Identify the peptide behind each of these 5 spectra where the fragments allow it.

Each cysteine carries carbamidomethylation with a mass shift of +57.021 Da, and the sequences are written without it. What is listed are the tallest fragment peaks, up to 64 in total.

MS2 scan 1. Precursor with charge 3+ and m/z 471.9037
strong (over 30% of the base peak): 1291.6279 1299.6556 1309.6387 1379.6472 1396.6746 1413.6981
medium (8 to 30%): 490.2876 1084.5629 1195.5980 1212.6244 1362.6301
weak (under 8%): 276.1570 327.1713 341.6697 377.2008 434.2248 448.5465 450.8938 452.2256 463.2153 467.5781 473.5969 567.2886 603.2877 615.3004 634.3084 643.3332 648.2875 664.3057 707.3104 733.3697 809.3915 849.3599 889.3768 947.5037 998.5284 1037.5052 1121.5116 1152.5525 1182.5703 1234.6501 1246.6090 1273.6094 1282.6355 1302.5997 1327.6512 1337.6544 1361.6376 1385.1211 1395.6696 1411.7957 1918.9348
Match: NSQHK(hib)QDLTEK, probability 90%
Calculated mass: 1412.6896 Da
Precursor mass error: -0.2 ppm
Protein match: Cytoskeleton-associated protein 4 (Ckap4, Q8BMK4)
Fragment annotation: 276.1570 y2, 377.2008 y3, 490.2876 y4, 733.3697 y6, 947.5037 y7, 1084.5629 y8, 1212.6244 y9, 1299.6556 y10, 809.3915 b6, 1037.5052 b8, 634.3084 b10++, 1195.5980 y9-NH3, 1282.6355 y10-NH3, 664.3057 b5-NH3, 1121.5116 b9-NH3, 1413.6981 p, 567.2886 SQHK(hib) internal

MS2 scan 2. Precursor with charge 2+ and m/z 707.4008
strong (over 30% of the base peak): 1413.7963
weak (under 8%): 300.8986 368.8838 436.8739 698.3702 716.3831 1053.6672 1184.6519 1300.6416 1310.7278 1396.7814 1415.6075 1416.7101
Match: KTQVLQPEEKK(hib), probability 20%; KTQVLQPEEK(hib)K, probability 15%
Too few site-determining ions to place the modification firmly.
Fragment annotation (first sequence): 716.3831 y5, 1184.6519 y9, 698.3702 y5-H2O, 1413.7963 p

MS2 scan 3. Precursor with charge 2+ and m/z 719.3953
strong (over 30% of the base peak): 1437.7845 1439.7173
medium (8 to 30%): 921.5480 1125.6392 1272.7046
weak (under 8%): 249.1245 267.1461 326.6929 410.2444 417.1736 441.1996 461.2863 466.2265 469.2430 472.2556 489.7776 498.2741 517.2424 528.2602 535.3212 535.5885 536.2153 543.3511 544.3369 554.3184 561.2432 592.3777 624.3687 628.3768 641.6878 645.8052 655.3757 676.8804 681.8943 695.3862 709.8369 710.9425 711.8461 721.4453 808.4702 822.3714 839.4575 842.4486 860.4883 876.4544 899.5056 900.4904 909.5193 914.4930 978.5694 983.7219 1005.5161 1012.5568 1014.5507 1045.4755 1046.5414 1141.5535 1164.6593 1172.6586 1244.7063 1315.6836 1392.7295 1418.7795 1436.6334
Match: KHTGGK(hib)ILGFFF, probability 85%
Calculated mass: 1436.7816 Da
Precursor mass error: -3.9 ppm
Protein match: Small ribosomal subunit protein uS8 (Rps15a, P62245)
Fragment annotation: 517.2424 y4, 1014.5507 y8, 695.3862 b6, 808.4702 b7, 921.5480 b8, 978.5694 b9, 1125.6392 b10, 1272.7046 b11, 554.3184 b10-H2O++, 1244.7063 a11, 1437.7845 p

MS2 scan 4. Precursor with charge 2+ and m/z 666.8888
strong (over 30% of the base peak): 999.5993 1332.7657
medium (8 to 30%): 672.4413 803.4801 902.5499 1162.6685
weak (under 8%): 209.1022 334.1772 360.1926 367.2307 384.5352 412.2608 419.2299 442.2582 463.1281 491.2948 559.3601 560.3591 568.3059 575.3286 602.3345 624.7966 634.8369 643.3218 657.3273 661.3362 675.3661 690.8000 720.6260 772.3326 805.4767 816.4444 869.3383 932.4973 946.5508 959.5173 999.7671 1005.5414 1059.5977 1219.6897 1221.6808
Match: IGYPVMIK(hib)AVR, probability 90%
Calculated mass: 1331.7635 Da
Precursor mass error: -0.4 ppm
Protein match: Methylcrotonoyl-CoA carboxylase subunit alpha, mitochondrial (Mccc1, Q99MR8)
Fragment annotation: 559.3601 y4, 672.4413 y5, 803.4801 y6, 902.5499 y7, 999.5993 y8, 1162.6685 y9, 1219.6897 y10, 334.1772 b3, 661.3362 b6, 1059.5977 b9, 643.3218 b6-H2O, 1332.7657 p, 360.1926 YPV internal

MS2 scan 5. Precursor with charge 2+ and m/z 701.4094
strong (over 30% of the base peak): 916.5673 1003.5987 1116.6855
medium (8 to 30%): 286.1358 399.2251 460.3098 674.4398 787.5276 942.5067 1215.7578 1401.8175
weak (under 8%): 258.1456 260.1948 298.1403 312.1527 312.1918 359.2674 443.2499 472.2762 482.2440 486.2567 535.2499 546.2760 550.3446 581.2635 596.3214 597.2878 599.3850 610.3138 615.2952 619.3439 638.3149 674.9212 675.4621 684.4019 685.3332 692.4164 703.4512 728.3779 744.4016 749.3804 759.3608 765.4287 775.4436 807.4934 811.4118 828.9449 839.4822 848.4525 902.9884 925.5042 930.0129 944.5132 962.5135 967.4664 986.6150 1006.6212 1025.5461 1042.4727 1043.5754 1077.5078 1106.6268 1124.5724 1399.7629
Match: DAVLSELK(hib)TVLK, probability 90%
Calculated mass: 1400.8126 Da
Precursor mass error: -6.0 ppm
Protein match: ATP synthase peripheral stalk subunit OSCP, mitochondrial (Atp5po, Q9DB20)
Fragment annotation: 260.1948 y2, 359.2674 y3, 460.3098 y4, 674.4398 y5, 787.5276 y6, 916.5673 y7, 1003.5987 y8, 1116.6855 y9, 1215.7578 y10, 286.1358 b3, 399.2251 b4, 486.2567 b5, 615.2952 b6, 728.3779 b7, 942.5067 b8, 1043.5754 b9, 599.3850 y10-H2O++, 597.2878 b6-H2O, 1025.5461 b9-H2O, 619.3439 b11-H2O++, 258.1456 a3, 692.4164 p-H2O++, 1401.8175 p, 443.2499 LSEL internal

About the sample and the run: Taxonomy: Mus musculus. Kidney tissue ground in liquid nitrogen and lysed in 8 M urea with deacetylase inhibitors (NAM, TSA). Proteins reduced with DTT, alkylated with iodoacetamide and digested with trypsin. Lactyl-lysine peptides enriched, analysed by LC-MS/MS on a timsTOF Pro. Cleavage enzyme: trypsin. The instrument in this experiment was timsTOF Pro. These are deconvoluted peaks, so an ion of higher charge, the precursor included, can appear at its 1+ m/z.